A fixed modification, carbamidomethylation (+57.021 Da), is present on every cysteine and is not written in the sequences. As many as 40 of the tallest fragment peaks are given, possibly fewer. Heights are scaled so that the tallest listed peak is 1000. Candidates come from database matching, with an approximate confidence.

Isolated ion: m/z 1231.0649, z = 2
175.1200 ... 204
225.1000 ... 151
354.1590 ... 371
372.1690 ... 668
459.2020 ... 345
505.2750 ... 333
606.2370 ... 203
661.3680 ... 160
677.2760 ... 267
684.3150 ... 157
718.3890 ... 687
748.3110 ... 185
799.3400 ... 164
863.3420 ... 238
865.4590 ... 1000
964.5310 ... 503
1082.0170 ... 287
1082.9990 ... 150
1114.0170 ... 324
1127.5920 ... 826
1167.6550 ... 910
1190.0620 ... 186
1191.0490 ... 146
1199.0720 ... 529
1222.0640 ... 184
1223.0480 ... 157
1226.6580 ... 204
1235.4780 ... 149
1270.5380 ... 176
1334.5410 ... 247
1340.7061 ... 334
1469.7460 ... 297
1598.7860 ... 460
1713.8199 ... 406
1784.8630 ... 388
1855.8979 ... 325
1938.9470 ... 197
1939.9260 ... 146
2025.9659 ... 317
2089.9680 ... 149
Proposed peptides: {"SFHSM(+15.99)AADEENVYVFGGVSATAR": 0.99}
Modified residues: oxidation on M5
Chemical formula: C106H157N29O37S
Calculated monoisotopic mass: 2460.1016 Da
Mass error: +5.5 ppm
Matched intensity: 86%
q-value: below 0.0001
Measured neutral mass: 2460.115 Da
Order not shown by the fragments: S1-F2, G17-V18, S19-A22
Fragment ions:
865.4590 → y9
1127.5920 → y11
718.3890 → y8
372.1690 → b3
1199.0720 → p-CH4SO 2+
964.5310 → y10
1598.7860 → y15
1713.8199 → y16
1784.8630 → y17
354.1590 → b3-H2O
459.2020 → b4
1340.7061 → y13
505.2750 → y5
1855.8979 → y18
1114.0170 → y21 2+
2025.9659 → y20-CH4SO
1469.7460 → y14
1082.0170 → y21-CH4SO 2+
677.2760 → b6
1334.5410 → b12
863.3420 → b8
175.1200 → y1
1226.6580 → y12
606.2370 → b5
748.3110 → b7
1222.0640 → p-H2O 2+
1270.5380 → b12-CH4SO
799.3400 → b8-CH4SO
661.3680 → y7
684.3150 → b7-CH4SO
225.1000 → internal HS
1235.4780 → b11
2089.9680 → y20

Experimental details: The sample material stems from Arabidopsis thaliana. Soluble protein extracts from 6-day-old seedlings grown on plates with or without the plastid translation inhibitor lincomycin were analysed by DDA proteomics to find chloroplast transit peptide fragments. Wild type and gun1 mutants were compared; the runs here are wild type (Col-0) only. Experimental condition: strain: Col-0; genotype: wild type; material: seedlings (cotyledons); treatment: lincomycin; time: 6 days after sowing; extract: soluble protein fraction. For digestion, trypsin was used. The instrument in this experiment was Q Exactive.